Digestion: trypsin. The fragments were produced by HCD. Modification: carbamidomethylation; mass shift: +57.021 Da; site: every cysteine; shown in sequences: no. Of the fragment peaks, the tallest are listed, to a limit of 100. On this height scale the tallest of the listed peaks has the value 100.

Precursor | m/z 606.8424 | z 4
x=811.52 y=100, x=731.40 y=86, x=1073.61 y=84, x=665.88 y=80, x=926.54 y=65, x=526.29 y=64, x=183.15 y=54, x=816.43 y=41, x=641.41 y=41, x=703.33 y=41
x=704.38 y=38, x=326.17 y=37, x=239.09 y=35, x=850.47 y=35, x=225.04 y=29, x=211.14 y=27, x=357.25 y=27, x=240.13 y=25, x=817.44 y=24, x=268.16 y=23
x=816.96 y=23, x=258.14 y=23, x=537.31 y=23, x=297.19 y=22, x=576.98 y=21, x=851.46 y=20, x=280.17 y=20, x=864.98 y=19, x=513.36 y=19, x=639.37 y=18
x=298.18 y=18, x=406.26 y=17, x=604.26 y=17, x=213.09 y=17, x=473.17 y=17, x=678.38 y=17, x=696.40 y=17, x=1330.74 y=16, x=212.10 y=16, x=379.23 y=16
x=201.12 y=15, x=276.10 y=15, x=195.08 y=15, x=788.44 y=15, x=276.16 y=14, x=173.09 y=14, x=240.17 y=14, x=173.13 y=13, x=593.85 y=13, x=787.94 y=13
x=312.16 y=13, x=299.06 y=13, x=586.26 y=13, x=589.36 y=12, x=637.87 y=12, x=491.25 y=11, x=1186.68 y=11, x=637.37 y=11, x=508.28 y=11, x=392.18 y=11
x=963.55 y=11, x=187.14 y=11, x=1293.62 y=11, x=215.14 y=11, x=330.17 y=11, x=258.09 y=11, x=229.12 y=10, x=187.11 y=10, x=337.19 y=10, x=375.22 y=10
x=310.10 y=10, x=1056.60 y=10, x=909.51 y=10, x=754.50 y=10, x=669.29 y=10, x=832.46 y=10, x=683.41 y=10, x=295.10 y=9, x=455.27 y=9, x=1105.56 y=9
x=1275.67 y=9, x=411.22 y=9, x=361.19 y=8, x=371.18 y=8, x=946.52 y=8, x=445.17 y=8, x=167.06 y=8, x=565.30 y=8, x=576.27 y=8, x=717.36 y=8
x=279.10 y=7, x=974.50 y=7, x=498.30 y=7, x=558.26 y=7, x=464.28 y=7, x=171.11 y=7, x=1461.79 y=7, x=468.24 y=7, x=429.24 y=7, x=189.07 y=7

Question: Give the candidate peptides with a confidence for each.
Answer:
1) PLSVELGPGIMGSIFDGIQRPLK (99%)

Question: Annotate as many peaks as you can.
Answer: internal LG at 171.11, internal LS-28 at 173.13, a2 at 183.15, internal SV at 187.11, internal MG at 189.07, internal LS at 201.12, b2 at 211.14, internal GPG at 212.10, internal VE at 229.12, internal GSI-18 at 240.13, internal MGS-18 at 258.09, internal GSI at 258.14, internal LGP at 268.16, internal MGS at 276.10, b3-18 at 280.17, b3 at 298.18, y3 at 357.25, b4-18 at 379.23, y7^2 at 406.26, internal LSVE at 429.24, internal GIQR at 455.27, b5-18 at 508.28, b5 at 526.29, y9^2 at 537.31, y16^3 at 576.98, y10^2 at 593.85, y11^2 at 637.37, y11^2 isotope at 637.87, b6 at 639.37, y5 at 641.41, y12^2 at 665.88, b7-18 at 678.38, b7 at 696.40, y13^2 at 731.40, y6 at 754.50, y14^2 at 787.94, y14^2 isotope at 788.44, y7 at 811.52, b9-18 at 832.46, b9 at 850.47, y16^2 at 864.98, y8-17 at 909.51, y8 at 926.54, b10 at 963.55, y9 at 1073.61, y10 at 1186.68, y12 at 1330.74, y13 at 1461.79